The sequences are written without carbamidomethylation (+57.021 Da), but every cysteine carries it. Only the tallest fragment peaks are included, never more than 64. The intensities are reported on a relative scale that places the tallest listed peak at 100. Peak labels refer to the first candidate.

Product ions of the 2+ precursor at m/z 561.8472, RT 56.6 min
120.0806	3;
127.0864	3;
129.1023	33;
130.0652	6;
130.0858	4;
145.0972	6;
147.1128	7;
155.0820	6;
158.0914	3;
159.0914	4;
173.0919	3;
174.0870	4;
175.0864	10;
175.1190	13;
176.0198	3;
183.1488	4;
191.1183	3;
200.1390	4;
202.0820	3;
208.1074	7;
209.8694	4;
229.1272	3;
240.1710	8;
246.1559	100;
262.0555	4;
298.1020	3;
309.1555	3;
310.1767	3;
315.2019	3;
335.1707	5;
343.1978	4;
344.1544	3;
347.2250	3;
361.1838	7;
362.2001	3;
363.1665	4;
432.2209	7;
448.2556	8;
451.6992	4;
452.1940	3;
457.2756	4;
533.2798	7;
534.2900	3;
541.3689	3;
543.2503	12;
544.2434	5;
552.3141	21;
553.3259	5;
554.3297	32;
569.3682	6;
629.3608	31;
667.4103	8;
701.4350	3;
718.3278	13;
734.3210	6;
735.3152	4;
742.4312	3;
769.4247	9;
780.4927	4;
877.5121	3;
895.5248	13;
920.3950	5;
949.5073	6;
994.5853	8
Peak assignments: 147.1128: y1, 457.2756: y4, 554.3297: y5, 667.4103: y6, 780.4927: y7, 895.5248: y8, 994.5853: y9, 343.1978: b3, 569.3682: b5, 877.5121: b8, 129.1023: y1-H2O, 130.0858: y1-NH3, 315.2019: a3, 541.3689: a5
Peptide matches: {"KVDILPPNVK": "99%"}
Theoretical neutral mass: 1121.6808 Da
Error: -0.9 ppm
Matched intensity: 25%
Bonds covered: 8 of 9
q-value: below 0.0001
Neutral mass: 1121.680 Da
Order not fixed by the main ion series: P7-N8

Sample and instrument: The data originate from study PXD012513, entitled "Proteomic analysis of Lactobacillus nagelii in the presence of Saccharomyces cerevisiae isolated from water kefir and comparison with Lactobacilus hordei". Experimental condition: organism: Liquorilactobacillus hordei; strain: TMW 1.1822; material: whole culture cells; treatment: none (single culture); time: 10 hour; medium: water kefir medium. Proteins were subjected to digestion with trypsin. Peptides were fragmented with HCD and the spectra were recorded on Q Exactive HF.